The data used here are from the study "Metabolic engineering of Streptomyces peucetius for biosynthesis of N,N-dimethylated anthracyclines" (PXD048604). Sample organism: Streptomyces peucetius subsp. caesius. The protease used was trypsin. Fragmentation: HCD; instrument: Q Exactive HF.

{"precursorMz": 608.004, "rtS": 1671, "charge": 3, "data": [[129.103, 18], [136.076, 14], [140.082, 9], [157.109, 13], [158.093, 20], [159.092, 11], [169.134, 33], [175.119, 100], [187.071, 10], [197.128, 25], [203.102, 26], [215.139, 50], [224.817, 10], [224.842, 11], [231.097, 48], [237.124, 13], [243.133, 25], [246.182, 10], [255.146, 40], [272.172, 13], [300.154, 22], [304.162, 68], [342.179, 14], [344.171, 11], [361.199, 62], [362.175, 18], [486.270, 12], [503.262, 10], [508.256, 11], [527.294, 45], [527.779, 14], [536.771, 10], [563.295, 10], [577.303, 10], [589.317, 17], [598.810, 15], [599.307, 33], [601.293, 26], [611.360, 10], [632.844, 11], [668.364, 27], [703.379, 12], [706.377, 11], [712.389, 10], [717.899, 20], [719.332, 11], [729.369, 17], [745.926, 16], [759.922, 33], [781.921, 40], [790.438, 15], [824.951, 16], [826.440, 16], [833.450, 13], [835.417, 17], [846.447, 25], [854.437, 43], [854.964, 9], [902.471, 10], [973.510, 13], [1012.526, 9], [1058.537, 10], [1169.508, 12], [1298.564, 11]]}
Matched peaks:
y1: 175.119
y2: 304.162
y5: 601.293
y9^2: 527.779
y15^2: 790.438
y15^3: 527.294
y16^2: 854.964
b2: 243.133
b3: 300.154
b12^2: 611.360
b15^2: 759.922
y1-H2O: 157.109
y1-NH3: 158.093
y11-NH3^2: 632.844
y12-NH3^2: 668.364
y13-NH3^2: 717.899
y15-NH3^2: 781.921
y16-NH3^2: 846.447
a2: 215.139
Candidates: {"LEGAVAARPSLRPAEER": "probable, 90%"}
Molecular formula: C77H132N26O25
Explained intensity: 43%
Bonds covered: 7 of 16
Residues the ladder does not order: A4-R8, P9-R12, P13-E15